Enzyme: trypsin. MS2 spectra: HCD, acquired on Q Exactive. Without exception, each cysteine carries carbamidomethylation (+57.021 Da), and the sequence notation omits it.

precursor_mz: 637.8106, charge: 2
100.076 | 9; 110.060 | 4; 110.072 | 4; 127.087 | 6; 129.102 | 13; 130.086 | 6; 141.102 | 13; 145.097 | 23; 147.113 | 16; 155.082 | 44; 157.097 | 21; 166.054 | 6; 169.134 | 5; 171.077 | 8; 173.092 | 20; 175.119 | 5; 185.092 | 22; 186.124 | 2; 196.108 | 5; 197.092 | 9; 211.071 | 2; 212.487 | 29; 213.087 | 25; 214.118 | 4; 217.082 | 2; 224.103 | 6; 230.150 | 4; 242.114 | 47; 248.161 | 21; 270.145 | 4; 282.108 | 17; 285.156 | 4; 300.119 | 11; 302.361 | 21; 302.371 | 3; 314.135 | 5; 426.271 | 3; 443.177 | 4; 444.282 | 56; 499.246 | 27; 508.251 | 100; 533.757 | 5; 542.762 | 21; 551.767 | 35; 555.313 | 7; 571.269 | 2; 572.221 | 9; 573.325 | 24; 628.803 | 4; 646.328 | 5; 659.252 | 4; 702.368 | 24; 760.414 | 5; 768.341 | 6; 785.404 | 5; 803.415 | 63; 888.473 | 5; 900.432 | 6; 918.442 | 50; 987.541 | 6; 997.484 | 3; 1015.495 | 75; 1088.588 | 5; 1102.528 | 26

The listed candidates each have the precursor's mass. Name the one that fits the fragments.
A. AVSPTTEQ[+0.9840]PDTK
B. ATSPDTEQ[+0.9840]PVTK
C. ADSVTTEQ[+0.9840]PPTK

B, peptide ATSPDTEQ[+0.9840]PVTK. Count of matched b and y ions: 2 for A, 12 for B and 2 for C.

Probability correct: 99%
Annotation: 129.102 [y1-18], 130.086 [y1-17], 145.097 [a2], 147.113 [y1], 155.082 [b2-18], 157.097 [int(SP-28)], 173.092 [b2], 185.092 [int(SP)], 213.087 [int(PD)], 217.082 [int(DT)], 230.150 [y2-18], 242.114 [b3-18], 248.161 [y2], 282.108 [int(SPD-18)], 300.119 [int(SPD)], 314.135 [int(PDT)], 426.271 [y4-18], 443.177 [int(PDTE)], 444.282 [y4], 499.246 [y9-18(2+)], 508.251 [y9(2+)], 542.762 [y10-18(2+)], 551.767 [y10(2+)], 555.313 [y5-18], 572.221 [int(PDTEQ[+0.9840])], 573.325 [y5], 628.803 [p-18(2+)], 702.368 [y6], 785.404 [y7-18], 803.415 [y7], 900.432 [y8-18], 918.442 [y8], 997.484 [y9-18], 1015.495 [y9], 1102.528 [y10]